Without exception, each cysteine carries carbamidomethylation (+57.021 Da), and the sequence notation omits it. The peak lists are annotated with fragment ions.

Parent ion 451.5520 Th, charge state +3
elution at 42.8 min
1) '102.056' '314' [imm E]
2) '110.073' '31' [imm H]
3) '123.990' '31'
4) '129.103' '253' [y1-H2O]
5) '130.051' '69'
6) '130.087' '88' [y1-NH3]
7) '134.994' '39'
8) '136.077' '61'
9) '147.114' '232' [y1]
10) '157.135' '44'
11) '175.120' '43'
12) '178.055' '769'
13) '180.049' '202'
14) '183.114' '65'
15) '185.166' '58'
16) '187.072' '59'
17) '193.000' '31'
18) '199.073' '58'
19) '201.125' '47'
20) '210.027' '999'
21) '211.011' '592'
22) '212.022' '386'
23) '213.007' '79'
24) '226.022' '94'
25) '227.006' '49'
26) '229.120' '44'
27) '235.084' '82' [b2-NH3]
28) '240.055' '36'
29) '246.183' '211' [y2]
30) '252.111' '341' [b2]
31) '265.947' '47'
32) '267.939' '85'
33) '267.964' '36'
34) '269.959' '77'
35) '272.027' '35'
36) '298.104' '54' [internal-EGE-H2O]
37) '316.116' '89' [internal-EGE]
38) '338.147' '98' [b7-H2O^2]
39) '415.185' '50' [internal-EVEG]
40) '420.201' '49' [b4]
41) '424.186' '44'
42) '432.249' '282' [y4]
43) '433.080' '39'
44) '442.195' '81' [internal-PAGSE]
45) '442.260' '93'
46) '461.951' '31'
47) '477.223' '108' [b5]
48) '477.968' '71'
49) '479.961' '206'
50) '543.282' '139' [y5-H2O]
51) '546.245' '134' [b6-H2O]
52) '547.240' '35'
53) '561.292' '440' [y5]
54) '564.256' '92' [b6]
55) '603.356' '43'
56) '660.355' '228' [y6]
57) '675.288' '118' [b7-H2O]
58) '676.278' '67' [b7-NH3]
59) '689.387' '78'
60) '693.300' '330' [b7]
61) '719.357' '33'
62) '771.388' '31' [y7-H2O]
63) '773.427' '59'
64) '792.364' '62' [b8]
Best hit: NHPAGSEVEGEVK 0.99
Mods: none
Calculated mass: 1351.6368 Da
Error: -1.9 ppm
Explained intensity: 45%
Bond coverage: 9 of 12
Residues the ladder does not order: N1-H2, P3-A4, G10-E11

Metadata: Digestion protease: trypsin. The measurements were made on Q Exactive.